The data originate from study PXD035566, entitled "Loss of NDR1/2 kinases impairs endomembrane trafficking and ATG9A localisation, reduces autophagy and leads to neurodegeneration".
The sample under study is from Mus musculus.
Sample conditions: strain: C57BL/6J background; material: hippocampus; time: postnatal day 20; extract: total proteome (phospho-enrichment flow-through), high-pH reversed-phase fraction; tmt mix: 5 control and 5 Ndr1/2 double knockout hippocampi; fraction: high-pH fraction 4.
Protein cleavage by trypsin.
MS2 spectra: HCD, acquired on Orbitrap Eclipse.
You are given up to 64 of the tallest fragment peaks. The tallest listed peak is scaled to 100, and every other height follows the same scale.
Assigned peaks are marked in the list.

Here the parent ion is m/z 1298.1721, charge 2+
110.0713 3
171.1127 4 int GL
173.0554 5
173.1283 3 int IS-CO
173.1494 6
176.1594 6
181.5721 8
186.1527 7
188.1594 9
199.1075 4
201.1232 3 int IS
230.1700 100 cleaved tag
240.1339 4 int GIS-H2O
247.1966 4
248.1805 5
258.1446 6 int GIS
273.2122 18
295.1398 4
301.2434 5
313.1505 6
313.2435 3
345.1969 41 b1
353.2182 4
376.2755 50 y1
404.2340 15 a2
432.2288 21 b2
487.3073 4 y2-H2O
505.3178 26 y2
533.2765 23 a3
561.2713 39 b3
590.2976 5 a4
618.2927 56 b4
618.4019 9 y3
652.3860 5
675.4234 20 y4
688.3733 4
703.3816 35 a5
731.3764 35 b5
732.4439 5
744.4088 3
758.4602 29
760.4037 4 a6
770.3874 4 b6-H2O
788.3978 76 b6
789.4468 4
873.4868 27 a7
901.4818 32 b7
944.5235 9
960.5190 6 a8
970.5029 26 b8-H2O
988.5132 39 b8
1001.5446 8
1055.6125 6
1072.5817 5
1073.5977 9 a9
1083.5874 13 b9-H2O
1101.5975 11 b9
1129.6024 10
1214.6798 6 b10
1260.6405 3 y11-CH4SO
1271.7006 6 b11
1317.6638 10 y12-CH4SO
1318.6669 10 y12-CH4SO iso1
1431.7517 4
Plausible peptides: {"[+229.1629]-DSEGLGISIIGM[+15.9949]GAGADMGLEK[+229.1629]": 0.75, "[+229.1629]-DSEGLGISIIGMGAGADM[+15.9949]GLEK[+229.1629]": 0.20}
Taxon: Mus musculus
Observed mass: 2594.330 Da